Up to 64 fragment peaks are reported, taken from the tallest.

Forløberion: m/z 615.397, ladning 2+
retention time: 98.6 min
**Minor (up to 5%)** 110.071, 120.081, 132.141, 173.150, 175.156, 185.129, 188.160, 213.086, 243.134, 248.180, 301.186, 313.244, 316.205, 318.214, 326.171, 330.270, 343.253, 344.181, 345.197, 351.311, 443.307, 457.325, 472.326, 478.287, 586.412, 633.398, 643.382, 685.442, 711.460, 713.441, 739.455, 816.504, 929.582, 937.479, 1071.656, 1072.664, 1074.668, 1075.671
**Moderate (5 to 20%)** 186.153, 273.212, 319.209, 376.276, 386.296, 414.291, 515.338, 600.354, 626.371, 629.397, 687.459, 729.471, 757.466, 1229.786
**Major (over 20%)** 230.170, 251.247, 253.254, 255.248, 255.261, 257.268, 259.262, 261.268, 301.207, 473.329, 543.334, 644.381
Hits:
1) (tmt)-ALETIPK(tmt), 0.99
PTMs: a TMT 6/10/11-plex tag on the N-terminus and a TMT 6/10/11-plex tag on K7 | Molecular formula: C51[13C]8H102N10[15N]2O15 | Calculated mass: 1228.7797 Da | Matched intensity: 46% | Bonds covered: 6 of 6 | Order taken from the database: none
Fragment matches: {"intact tag": 230.170, "a1": 273.212, "b1": 301.207, "int LET-H2O": 326.171, "int LET": 344.181, "y1": 376.276, "a2": 386.296, "b2": 414.291, "y2": 473.329, "a3": 515.338, "b3": 543.334, "y3": 586.412, "b4-H2O": 626.371, "b4": 644.381, "y4": 687.459, "a5": 729.471, "b5-H2O": 739.455, "b5": 757.466, "y5": 816.504, "y6": 929.582, "precursor": 1229.786}

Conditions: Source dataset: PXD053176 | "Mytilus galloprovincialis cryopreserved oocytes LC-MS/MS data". Taxonomy: Mytilus galloprovincialis. Sample conditions: material: oocytes; multiplexed conditions: seawater control, DMSO 1.5 M, ethylene glycol 1.5 M, each cryoprotectant with flash freezing or monitored slow freezing; fraction: 5. Proteins were cut into peptides with trypsin. Data were collected on LTQ Orbitrap Elite.